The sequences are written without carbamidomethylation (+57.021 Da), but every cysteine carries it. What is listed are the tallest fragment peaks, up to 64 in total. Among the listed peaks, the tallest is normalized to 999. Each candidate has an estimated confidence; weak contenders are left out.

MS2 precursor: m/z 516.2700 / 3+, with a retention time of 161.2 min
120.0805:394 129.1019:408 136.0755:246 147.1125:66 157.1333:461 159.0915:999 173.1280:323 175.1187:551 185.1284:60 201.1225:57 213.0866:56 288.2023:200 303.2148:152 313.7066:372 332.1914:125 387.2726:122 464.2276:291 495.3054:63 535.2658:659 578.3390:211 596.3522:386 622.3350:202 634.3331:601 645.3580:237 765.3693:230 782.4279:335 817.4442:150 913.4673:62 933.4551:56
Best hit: RAPAVTWMVASMAR
P(correct): 99%
Calculated monoisotopic mass: 1545.7908 Da; Matched intensity: 60%; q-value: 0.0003; Protein: 23S rRNA m1G745 methyltransferase (rlmAA, Q88MP6); Taxon: Pseudomonas putida
Peak labels: {"imm. W": 159.0915, "internal VT-CO": 173.1280, "y(1)": 175.1187, "internal VT": 201.1225, "y(4)": 464.2276, "b(5)": 495.3054, "y(5)": 535.2658, "b(6)-H2O": 578.3390, "b(6)": 596.3522, "y(6)": 634.3331, "y(7)": 765.3693, "b(7)": 782.4279, "b(8)": 913.4673, "y(8)-H2O": 933.4551}

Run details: Material from Pseudomonas putida KT2440 was analysed. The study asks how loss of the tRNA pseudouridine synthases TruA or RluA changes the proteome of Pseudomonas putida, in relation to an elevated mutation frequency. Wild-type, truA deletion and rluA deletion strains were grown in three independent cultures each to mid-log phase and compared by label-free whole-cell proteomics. Conditions of this sample: strain: PaW85 (KT2440 isogenic); material: whole cells; genotype: wild type; medium: M9 glucose + casamino acids; time: mid-log phase. Enzyme used for proteolysis: trypsin. Instrument: LTQ Orbitrap XL.